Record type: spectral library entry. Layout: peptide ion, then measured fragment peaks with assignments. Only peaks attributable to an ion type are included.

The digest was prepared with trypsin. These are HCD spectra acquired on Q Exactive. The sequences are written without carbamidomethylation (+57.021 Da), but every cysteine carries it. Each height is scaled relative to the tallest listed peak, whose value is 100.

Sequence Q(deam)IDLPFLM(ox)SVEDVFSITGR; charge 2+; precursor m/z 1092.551
add_peak(175.119, 11) <y1>;
add_peak(201.123, 12) <int. SI>;
add_peak(215.139, 29) <a2>;
add_peak(217.133, 46) <int. PF-CO>;
add_peak(219.149, 12) <int. VF-CO>;
add_peak(225.123, 44) <b2-H2O>;
add_peak(229.118, 11) <int. ID>;
add_peak(232.140, 19) <y2>;
add_peak(243.133, 11) <b2>;
add_peak(245.128, 59) <int. PF>;
add_peak(247.144, 11) <int. VF>;
add_peak(333.187, 44) <y3>;
add_peak(340.150, 100) <b3-H2O>;
add_peak(358.160, 75) <b3>;
add_peak(358.211, 38) <int. LPF>;
add_peak(443.249, 12) <a4>;
add_peak(446.272, 17) <y4>;
add_peak(453.233, 12) <b4-H2O>;
add_peak(471.244, 10) <b4>;
add_peak(505.247, 32) <int. PFLM(ox)>;
add_peak(533.303, 42) <y5>;
add_peak(592.279, 7) <int. PFLM(ox)S>;
add_peak(680.371, 40) <y6>;
add_peak(691.344, 6) <int. PFLM(ox)SV>;
add_peak(697.354, 8) <b6-H2O>;
add_peak(715.364, 10) <b6>;
add_peak(779.440, 52) <y7>;
add_peak(825.429, 15) <y15-CH4SO++>;
add_peak(848.426, 9) <y15-H2O++>;
add_peak(857.428, 56) <y15++>;
add_peak(894.466, 31) <y8>;
add_peak(913.969, 10) <y16++>;
add_peak(1023.509, 63) <y9>;
add_peak(1122.577, 32) <y10>;
add_peak(1191.599, 9) <y11-H2O>;
add_peak(1209.610, 98) <y11>;
add_peak(1292.646, 53) <y12-CH4SO>;
add_peak(1338.640, 7) <y12-H2O>;
add_peak(1356.644, 54) <y12>;
add_peak(1405.729, 33) <y13-CH4SO>;
add_peak(1469.731, 29) <y13>;
add_peak(1552.804, 17) <y14-CH4SO>;
add_peak(1616.800, 14) <y14>;
add_peak(1649.852, 92) <y15-CH4SO>;
add_peak(1713.850, 69) <y15>
How sure: 99%